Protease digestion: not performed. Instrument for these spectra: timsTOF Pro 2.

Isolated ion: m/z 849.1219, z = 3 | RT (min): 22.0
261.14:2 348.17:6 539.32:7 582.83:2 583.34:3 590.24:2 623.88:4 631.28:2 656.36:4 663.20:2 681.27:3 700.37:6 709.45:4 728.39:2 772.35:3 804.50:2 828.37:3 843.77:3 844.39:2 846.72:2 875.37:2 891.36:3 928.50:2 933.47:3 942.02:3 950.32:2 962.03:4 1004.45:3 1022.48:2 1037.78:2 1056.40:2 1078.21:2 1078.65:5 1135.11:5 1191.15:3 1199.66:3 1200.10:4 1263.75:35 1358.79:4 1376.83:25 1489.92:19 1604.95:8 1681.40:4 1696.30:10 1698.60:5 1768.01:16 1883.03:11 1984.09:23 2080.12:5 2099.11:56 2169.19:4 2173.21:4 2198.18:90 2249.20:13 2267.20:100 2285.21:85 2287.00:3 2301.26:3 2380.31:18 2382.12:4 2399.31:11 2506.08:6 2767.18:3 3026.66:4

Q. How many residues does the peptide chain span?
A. A total of 23 residues.

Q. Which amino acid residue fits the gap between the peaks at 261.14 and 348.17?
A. Here the gap is 87.03, a match for serine (S) with its residue mass of 87.03.

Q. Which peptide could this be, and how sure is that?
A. KPLEKLSPALSVILDYDTDVSLE [0.99]

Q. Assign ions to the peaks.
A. b21-H2O+ at 2267.20, b20+ at 2198.18, b21+ at 2285.21, b19+ at 2099.11, b12+ at 1263.75, b13+ at 1376.83, b18+ at 1984.09, b14+ at 1489.92, b22-H2O+ at 2380.31, b16+ at 1768.01, b17+ at 1883.03, b15+ at 1604.95, b10++ at 539.32, y3+ at 348.17, b6+ at 709.45, y22-H2O++ at 1200.10, b22++ at 1199.66, b22-NH3++ at 1191.15, b17++ at 942.02, y2+ at 261.14

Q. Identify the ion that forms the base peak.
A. m/z 2267.20: b21-H2O+, the first 21 residues (KPLEKLSPALSVILDYDTDVS), charge 1+ after loss of water.

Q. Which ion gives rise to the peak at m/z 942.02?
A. mz=942.02; ion=b17++; description=the first 17 residues (KPLEKLSPALSVILDYD), charge 2+